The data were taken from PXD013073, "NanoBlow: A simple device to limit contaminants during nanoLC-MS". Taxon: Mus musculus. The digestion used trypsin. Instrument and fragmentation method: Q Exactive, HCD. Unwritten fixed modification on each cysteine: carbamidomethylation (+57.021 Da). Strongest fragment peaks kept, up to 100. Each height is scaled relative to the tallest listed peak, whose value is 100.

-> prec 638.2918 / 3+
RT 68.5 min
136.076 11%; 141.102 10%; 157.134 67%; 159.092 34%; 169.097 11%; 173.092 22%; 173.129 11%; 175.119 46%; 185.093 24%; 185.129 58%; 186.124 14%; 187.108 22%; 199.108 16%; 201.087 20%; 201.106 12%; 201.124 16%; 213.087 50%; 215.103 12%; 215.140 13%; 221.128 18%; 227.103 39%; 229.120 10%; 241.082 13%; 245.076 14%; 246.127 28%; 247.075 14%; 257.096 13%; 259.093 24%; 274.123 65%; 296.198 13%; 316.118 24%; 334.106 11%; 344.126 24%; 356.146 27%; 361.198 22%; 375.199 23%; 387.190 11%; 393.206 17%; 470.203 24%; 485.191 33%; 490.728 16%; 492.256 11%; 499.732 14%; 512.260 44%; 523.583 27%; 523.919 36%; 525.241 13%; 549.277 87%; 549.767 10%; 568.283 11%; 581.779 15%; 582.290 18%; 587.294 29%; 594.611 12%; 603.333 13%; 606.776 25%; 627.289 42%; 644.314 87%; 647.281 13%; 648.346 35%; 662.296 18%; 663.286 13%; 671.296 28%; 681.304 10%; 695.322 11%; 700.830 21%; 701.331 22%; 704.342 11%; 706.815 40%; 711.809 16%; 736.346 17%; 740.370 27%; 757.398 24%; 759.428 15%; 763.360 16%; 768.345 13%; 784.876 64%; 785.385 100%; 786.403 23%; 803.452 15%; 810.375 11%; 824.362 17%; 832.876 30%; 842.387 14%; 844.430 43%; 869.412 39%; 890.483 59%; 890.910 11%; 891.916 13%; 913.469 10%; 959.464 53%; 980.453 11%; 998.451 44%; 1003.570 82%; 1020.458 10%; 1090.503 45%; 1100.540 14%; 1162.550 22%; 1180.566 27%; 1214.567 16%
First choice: EEELAEDVEEIDHAER [99%]
Mods: none
Mass error: +10.5 ppm
Share of listed intensity explained: 18%
Bond coverage: 12 of 15
Source protein: Plasma membrane calcium-transporting ATPase 1 (Atp2b1, G5E829)
Termini: one end was not made by the enzyme
Matched peaks:
- 175.119: y1+
- 375.199: y3+
- 512.260: y4+
- 627.289: y5+
- 740.370: y6+
- 869.412: y7+
- 998.451: y8+
- 499.732: y8++
- 606.776: y10++
- 671.296: y11++
- 706.815: y12++
- 763.360: y13++
- 259.093: b2+
- 980.453: y8-H2O+
- 490.728: y8-H2O++
- 662.296: y11-H2O++
- 241.082: b2-H2O+